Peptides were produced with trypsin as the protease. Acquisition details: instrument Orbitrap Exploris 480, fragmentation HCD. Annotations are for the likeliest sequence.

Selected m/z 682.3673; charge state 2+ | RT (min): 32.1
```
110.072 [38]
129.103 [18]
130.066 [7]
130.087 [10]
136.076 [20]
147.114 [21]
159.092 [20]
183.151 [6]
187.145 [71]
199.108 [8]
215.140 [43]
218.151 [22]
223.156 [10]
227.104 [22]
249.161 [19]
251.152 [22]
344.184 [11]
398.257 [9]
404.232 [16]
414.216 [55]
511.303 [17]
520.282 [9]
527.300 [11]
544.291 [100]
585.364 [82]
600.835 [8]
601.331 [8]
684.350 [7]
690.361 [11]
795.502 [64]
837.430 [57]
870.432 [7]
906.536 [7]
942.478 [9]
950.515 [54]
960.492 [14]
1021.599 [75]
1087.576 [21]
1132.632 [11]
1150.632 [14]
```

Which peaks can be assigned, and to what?
147.114 [y1], 218.151 [y2], 404.232 [y3], 690.361 [y6], 837.430 [y7], 950.515 [y8], 1087.576 [y9], 544.291 [y9^2+], 600.835 [y10^2+], 414.216 [b3], 527.300 [b4], 960.492 [b8], 129.103 [y1-H2O], 130.087 [y1-NH3], 249.161 [a2], 223.156 [int LH-CO], 251.152 [int LH], 511.303 [int LHLF], 110.072 [imm. H], 136.076 [imm. Y], 159.092 [imm. W]

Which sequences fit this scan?
YLHLFNTAWAK (99%)

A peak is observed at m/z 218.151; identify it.
It is y2 at m/z 218.151: the last 2 residues (AK), charge 1+.

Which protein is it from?
Lipoprotein (C3Y92_01110, A0A4P6HQ20, Solidesulfovibrio carbinolicus), residues 32 to 42.